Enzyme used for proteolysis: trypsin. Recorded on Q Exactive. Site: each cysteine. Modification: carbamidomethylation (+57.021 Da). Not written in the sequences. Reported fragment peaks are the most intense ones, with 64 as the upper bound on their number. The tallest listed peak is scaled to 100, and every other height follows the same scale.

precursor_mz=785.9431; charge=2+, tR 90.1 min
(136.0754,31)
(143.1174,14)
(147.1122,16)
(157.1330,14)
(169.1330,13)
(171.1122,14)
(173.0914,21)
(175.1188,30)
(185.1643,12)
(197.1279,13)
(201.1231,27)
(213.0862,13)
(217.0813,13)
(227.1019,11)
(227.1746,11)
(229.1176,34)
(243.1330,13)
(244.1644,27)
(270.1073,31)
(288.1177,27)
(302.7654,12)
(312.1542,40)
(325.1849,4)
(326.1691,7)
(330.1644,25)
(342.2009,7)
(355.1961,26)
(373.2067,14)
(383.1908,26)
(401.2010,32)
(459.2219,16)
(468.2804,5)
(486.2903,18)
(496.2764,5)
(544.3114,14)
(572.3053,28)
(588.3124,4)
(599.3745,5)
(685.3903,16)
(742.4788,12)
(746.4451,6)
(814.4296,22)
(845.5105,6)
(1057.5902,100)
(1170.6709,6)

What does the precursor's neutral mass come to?
Take the m/z, subtract 1.00728, multiply what remains by 2, and you get 1569.872 Da.

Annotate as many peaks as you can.
147.1122	y1+
244.1644	y2+
373.2067	y3+
486.2903	y4+
599.3745	y5+
746.4451	y6+
845.5105	y7+
1057.5902	y9+
1170.6709	y10+
229.1176	b2+
330.1644	b3+
401.2010	b4+
355.1961	y3-H2O+
468.2804	y4-H2O+
312.1542	b3-H2O+
383.1908	b4-H2O+
496.2764	b5-H2O+
201.1231	a2+
173.0914	internal TA
213.0862	internal PD
217.0813	internal DT
227.1019	internal EP
227.1746	internal LI
243.1330	internal IE
270.1073	internal DTA-H2O
288.1177	internal DTA
326.1691	internal LPD
459.2219	internal PDVF
572.3053	internal PDVFL
685.3903	internal PDVFLI

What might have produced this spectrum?
IDTALPDVFLIEPK - 99%

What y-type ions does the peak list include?
y1, y2, y3, y4, y5, y6, y7, y9 and y10.